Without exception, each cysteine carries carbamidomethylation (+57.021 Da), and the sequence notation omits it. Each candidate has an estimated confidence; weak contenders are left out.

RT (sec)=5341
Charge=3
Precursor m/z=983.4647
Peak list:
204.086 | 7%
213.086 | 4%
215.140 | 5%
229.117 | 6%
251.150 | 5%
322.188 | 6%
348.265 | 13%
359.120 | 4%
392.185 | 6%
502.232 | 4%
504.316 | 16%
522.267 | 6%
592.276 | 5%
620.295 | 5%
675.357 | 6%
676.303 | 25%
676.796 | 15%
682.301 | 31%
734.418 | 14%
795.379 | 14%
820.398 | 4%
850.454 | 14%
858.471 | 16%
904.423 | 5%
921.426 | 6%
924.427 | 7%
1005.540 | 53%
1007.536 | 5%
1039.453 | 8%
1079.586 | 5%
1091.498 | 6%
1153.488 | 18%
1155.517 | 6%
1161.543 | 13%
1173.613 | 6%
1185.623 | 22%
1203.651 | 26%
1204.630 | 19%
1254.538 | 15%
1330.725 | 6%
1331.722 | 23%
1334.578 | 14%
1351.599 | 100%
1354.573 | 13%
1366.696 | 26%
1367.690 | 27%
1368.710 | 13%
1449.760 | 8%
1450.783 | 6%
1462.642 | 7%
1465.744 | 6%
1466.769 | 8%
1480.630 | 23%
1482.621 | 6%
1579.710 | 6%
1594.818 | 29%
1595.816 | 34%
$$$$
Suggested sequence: LKHQPQEFPTYVEPTNDEICEAFR
Confidence in the match: strong
Calculated mass: 2947.3811 Da
Precursor mass error: -3.0 ppm
Cleavages seen: 11 of 23
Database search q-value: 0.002
Neutral mass: 2947.372 Da
Termini: one end was not made by the enzyme
Identified fragments:
322.188,y2
359.120,NDE internal
392.185,YVE internal
502.232,PQEF internal
522.267,y4
676.303,y11²⁺
682.301,y5
795.379,y6
924.427,y7
1039.453,y8
1153.488,y9
1254.538,y10
1334.578,y11-NH3
1351.599,y11
1462.642,y12-H2O
1480.630,y12
1579.710,y13

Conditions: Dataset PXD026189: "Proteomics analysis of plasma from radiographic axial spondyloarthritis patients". Sampled organism(s): Homo sapiens. Sample details: material: depleted plasma; time: baseline; treatment: none (pre-treatment); clinical group: axial spondyloarthritis, responder. The peptides result from digestion with trypsin. MS used: Q Exactive HF.